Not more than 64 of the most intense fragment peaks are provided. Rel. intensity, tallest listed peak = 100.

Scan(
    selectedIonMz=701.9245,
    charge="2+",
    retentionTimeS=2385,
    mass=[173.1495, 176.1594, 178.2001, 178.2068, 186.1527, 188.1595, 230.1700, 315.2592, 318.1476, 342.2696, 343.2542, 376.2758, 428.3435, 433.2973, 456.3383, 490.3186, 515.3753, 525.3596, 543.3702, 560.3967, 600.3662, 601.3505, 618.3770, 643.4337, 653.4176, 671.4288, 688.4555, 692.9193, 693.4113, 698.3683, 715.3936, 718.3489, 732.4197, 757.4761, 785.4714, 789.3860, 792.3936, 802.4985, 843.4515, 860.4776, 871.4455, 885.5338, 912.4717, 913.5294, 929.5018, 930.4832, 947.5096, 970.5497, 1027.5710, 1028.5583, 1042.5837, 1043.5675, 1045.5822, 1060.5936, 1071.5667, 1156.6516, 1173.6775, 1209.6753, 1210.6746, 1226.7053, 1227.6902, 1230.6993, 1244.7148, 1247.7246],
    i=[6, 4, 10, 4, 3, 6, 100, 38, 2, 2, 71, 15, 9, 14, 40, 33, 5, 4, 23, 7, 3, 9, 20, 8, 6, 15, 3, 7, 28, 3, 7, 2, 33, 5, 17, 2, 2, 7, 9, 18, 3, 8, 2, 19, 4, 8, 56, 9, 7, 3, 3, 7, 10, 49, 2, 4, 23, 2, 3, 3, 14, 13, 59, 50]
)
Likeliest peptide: (+229.16)-LLSQNQGGK(+229.16)
Assignment confidence: 99%
PTMs: a TMT 6/10/11-plex tag on the N-terminus and a TMT 6/10/11-plex tag on K9; Chemical formula: C55[13C]8H109N15[15N]2O18; Error: -0.1 ppm; Matched intensity: 73%; Cleavages seen: 8 of 8; Neutral mass: 1401.834 Da; Termini: one end was not made by the enzyme; Residues the ladder does not order: none
Ions assigned: 376.2758 [y1+ +K(+229.16)], 433.2973 [y2+ +G], 490.3186 [y3+ +G], 618.3770 [y4+ +Q], 732.4197 [y5+ +N], 860.4776 [y6+ +Q], 947.5096 [y7+ +S], 1060.5936 [y8+ +L], 343.2542 [b1+ +(+229.16)-L], 456.3383 [b2+ +L], 543.3702 [b3+ +S], 671.4288 [b4+ +Q], 785.4714 [b5+ +N], 913.5294 [b6+ +Q], 970.5497 [b7+ +G], 1027.5710 [b8+ +G], 600.3662 [y4-H2O+], 601.3505 [y4-NH3+], 715.3936 [y5-NH3+], 843.4515 [y6-NH3+], 929.5018 [y7-H2O+], 930.4832 [y7-NH3+], 1042.5837 [y8-H2O+], 1043.5675 [y8-NH3+], 525.3596 [b3-H2O+], 653.4176 [b4-H2O+], 315.2592 [a1+], 428.3435 [a2+], 515.3753 [a3+], 643.4337 [a4+], 757.4761 [a5+], 885.5338 [a6+], 692.9193 [parent-H2O++], 693.4113 [parent-NH3++], 230.1700 [cleaved tag]

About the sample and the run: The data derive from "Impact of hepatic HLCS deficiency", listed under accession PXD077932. The sample comes from Mus musculus. The sample: run type: fraction series; material: liver; genotype: Hlcs floxed; time: 24 h fasted; tmt mix: eGFP-injected control and iCre-injected Hlcs liver knockout; fraction: 11. Proteolytic enzyme: trypsin. MS2 spectra: HCD, acquired on Orbitrap Fusion Lumos.